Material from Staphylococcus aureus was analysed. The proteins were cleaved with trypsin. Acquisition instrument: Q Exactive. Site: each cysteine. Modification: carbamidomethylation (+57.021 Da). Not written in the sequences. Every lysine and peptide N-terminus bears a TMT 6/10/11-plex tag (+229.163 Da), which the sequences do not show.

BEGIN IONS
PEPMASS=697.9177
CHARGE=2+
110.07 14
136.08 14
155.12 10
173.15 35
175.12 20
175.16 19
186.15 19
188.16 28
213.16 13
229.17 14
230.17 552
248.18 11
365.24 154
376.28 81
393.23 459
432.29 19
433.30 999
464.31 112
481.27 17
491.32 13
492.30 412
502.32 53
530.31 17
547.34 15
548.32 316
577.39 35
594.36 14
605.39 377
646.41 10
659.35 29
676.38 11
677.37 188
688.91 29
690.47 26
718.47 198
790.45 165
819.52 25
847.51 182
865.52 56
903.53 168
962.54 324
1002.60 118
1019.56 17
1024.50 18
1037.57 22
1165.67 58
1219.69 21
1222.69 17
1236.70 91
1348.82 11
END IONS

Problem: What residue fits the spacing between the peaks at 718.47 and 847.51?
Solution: They sit 129.04 apart, and that matches glutamate (E) (residue mass 129.04).

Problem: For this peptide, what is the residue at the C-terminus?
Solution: Lysine (K)

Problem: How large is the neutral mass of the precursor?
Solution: 1393.821 Da [(m/z − 1.00728) × 2].

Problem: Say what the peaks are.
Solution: Y immonium (136.08); internal-VL (213.16); whole tag (230.17); a(1) (365.24); y(1) (376.28); b(1) (393.23); y(2) (433.30); a(2) (464.31); b(2) (492.30); y(3)-H2O (530.31); y(3) (548.32); a(3) (577.39); b(3) (605.39); y(4)-H2O (659.35); y(4) (677.37); precursor-H2O++ (688.91); a(4) (690.47); b(4) (718.47); y(5) (790.45); a(5) (819.52); b(5) (847.51); y(6) (903.53); b(6) (962.54); y(7) (1002.60); b(7) (1019.56)

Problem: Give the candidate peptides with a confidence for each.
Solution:
1) YVLLEN[+0.9840]GK (confidence 99%)